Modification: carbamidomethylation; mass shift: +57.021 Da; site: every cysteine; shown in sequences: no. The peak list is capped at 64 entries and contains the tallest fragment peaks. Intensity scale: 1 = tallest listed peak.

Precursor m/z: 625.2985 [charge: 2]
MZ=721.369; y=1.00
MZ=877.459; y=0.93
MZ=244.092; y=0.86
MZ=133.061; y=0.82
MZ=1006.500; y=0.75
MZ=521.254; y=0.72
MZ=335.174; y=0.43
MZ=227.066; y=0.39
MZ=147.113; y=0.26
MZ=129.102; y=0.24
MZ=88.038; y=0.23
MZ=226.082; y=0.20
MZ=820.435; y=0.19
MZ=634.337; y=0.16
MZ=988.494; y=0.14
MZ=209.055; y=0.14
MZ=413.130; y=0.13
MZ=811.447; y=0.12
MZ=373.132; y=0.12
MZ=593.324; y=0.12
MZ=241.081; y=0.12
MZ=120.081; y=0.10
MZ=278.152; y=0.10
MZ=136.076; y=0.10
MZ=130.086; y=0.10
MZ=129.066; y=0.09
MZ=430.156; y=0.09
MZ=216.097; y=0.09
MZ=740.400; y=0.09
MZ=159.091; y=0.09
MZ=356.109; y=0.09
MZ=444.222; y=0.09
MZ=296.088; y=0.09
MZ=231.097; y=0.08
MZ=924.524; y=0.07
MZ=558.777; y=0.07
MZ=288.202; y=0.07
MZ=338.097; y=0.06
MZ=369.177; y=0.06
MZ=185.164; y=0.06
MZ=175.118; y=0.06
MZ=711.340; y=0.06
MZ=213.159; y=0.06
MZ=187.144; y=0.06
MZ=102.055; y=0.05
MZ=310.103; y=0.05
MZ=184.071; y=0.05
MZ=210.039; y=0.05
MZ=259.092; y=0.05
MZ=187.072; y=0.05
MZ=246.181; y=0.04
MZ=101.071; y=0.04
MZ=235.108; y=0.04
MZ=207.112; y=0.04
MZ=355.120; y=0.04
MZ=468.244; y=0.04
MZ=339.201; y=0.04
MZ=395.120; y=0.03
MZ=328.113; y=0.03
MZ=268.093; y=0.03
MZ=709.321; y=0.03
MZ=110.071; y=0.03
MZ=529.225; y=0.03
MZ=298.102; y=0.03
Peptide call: DQEGVSIWGMK (99%)
Mods: none
Elemental formula: C54H84N14O18S
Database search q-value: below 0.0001
Observed mass: 1248.582 Da
Ion assignments: 101.071 -> immonium Q | 102.055 -> immonium E | 129.102 -> y1-H2O | 130.086 -> y1-NH3 | 147.113 -> y1 | 159.091 -> immonium W | 187.072 -> EG internal | 216.097 -> a2 | 226.082 -> b2-H2O | 227.066 -> b2-NH3 | 244.092 -> b2 | 278.152 -> y2 | 335.174 -> y3 | 355.120 -> b3-H2O | 356.109 -> b3-NH3 | 373.132 -> b3 | 413.130 -> b4-NH3 | 430.156 -> b4 | 444.222 -> SIWG internal | 521.254 -> y4 | 529.225 -> b5 | 558.777 -> y10-H2O^2+ | 634.337 -> y5 | 721.369 -> y6 | 820.435 -> y7 | 877.459 -> y8 | 988.494 -> y9-H2O | 1006.500 -> y9

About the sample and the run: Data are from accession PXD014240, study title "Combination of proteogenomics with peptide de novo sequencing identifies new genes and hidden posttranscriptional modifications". The sample under study is from Sordaria macrospora. Recorded for this sample: strain: R19027 (wild type); genotype: wild type; genome: PRJNA391581; material: mycelium; time: 7 days; medium: BMM liquid medium; method: trypsin digestion, pH 8. The digest was prepared with trypsin.